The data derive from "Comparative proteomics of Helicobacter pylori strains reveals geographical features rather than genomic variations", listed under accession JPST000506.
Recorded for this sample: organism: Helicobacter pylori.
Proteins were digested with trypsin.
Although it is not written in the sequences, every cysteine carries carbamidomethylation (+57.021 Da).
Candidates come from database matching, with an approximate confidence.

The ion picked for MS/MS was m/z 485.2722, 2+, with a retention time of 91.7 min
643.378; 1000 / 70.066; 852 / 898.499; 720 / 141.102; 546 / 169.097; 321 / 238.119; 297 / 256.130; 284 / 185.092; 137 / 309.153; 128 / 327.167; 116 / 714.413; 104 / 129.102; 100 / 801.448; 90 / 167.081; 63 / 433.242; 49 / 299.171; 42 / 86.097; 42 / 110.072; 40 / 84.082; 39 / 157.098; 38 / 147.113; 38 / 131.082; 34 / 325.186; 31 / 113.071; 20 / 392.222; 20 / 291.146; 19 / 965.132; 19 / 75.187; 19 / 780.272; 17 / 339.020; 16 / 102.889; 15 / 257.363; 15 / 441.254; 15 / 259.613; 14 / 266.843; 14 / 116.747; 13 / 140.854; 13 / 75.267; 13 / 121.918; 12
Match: APSAPLNTAK
Match confidence: secure, 99%
Modified residues: none
Matched intensity: 94%
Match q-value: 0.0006
Source protein: Cell division protein FtsA (ftsA, O25629)
Observed mass: 968.530 Da
Annotation: 70.066 immonium P, 84.082 immonium K-NH3, 86.097 immonium L/I, 129.102 y1-H2O, 141.102 a2, 147.113 y1, 157.098 int PS-CO, 167.081 int PS-H2O, 169.097 b2, 185.092 int PS, 238.119 b3-H2O, 256.130 b3, 299.171 a4, 309.153 b4-H2O, 325.186 int PLN, 327.167 b4, 392.222 y8-H2O++, 433.242 y4, 643.378 y6, 714.413 y7, 801.448 y8, 898.499 y9